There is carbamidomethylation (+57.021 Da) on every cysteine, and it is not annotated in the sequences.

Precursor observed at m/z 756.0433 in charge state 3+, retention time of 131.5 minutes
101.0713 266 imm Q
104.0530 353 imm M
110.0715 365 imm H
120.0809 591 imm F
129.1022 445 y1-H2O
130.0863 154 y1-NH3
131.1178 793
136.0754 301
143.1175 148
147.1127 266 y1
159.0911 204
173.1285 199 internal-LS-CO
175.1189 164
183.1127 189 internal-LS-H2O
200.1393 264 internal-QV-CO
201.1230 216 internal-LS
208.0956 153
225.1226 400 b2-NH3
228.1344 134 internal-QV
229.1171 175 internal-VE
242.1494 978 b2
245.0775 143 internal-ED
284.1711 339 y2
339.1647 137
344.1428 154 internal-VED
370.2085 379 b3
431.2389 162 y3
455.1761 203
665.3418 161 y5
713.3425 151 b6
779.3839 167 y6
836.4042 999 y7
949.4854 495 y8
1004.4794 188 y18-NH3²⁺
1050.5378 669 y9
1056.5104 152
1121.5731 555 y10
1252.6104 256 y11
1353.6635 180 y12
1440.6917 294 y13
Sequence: LQQVEDLSTMATLGNSFFHK
How sure: 99%
Monoisotopic mass: 2265.1100 Da
Share of listed intensity explained: 82%
Backbone bonds with an ion: 15 of 19
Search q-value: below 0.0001
Taxon: Mus musculus
Observed mass: 2265.108 Da

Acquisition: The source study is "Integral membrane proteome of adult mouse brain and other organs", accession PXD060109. The sample was taken from Mus musculus. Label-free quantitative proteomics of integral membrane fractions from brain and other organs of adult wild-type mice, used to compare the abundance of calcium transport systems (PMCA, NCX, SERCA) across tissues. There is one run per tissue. Sample details: genotype: wild type; material: lung; extract: integral membrane fraction (carbonate-extracted); time: adult. The protease used was trypsin.